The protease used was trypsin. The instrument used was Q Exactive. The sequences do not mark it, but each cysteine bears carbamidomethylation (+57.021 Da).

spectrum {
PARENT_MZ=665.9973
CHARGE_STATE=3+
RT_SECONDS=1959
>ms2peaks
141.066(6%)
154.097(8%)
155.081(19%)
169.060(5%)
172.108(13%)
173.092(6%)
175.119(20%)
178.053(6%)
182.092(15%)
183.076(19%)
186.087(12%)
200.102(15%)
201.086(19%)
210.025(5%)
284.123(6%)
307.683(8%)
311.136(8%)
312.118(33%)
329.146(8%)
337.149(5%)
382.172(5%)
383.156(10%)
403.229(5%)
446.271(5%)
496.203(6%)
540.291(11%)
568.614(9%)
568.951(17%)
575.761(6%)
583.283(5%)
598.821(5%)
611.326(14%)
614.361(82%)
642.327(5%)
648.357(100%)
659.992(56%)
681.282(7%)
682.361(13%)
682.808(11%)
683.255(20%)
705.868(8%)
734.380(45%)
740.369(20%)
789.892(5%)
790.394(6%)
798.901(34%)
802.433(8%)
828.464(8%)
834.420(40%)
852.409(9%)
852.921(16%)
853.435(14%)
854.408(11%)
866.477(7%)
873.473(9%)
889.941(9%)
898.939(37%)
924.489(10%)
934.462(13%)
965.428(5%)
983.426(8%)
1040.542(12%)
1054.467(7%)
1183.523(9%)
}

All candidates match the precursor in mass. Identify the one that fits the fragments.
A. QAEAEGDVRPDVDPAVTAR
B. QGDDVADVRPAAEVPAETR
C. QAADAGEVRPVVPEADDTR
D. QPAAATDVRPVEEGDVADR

Option A. Count the b and y ions that match: 16 for A, 7 for B, 4 for C and 2 for D.

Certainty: 99%
Identified fragments: int TA-H2O 155.081 | a_2 172.108 | int TA 173.092 | y_1 175.119 | b_2-H2O 182.092 | b_2-NH3 183.076 | b_2 200.102 | int AE 201.086 | int DPA 284.123 | y_6 2+ 307.683 | b_3-H2O 311.136 | b_3-NH3 312.118 | b_3 329.146 | b_4-H2O 382.172 | b_4-NH3 383.156 | y_4 446.271 | b_11-H2O 2+ 575.761 | y_11 2+ 598.821 | y_6 614.361 | y_12 2+ 648.357 | precursor-H2O 3+ 659.992 | b_13-H2O 2+ 682.808 | b_7-H2O 683.255 | y_13 2+ 705.868 | y_14 2+ 734.380 | y_15-H2O 2+ 789.892 | y_15-NH3 2+ 790.394 | y_15 2+ 798.901 | y_8 828.464 | y_16 2+ 834.420 | y_17-H2O 2+ 889.941 | y_17 2+ 898.939 | y_18 2+ 934.462 | y_10 1040.542